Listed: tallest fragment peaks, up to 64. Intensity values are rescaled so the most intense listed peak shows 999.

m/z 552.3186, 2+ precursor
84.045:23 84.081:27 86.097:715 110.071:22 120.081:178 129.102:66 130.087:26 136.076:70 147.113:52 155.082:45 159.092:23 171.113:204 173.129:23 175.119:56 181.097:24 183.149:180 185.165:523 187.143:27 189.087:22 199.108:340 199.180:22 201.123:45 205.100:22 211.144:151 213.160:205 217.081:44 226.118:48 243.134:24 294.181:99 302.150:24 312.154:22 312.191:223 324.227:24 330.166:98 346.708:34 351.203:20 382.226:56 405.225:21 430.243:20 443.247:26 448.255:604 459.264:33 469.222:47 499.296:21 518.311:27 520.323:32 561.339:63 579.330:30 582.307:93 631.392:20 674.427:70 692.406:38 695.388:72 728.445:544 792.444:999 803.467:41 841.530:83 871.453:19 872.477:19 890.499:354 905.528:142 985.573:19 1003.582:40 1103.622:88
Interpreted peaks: 175.119 = y1; 469.222 = y3; 582.307 = y4; 695.388 = y5; 792.444 = y6; 905.528 = y7; 199.108 = b2; 312.191 = b3; 405.225 = y3-CH4SO; 518.311 = y4-CH4SO; 631.392 = y5-CH4SO; 728.445 = y6-CH4SO; 841.530 = y7-CH4SO; 181.097 = b2-H2O; 294.181 = b3-H2O; 171.113 = a2; 1103.622 = precursor; 183.149 = internal PL-CO; 211.144 = internal PL; 324.227 = internal LPL; 86.097 = Imm-L/I; 120.081 = Imm-F
Sequence: TPLPLLFM[Oxidation]R
Assignment confidence: 99%
Precursor error: +1.6 ppm
Neutral mass: 1102.623 Da

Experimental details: Material from Arabidopsis thaliana was analysed. Experimental condition: strain: Col-0; material: root; treatment: biotin 150 µM, 1 h; extract: streptavidin pull-down of biotinylated proteins. Digestion enzyme: trypsin. Measured on Q Exactive HF. Note that fragments of known charge are reported as if singly charged.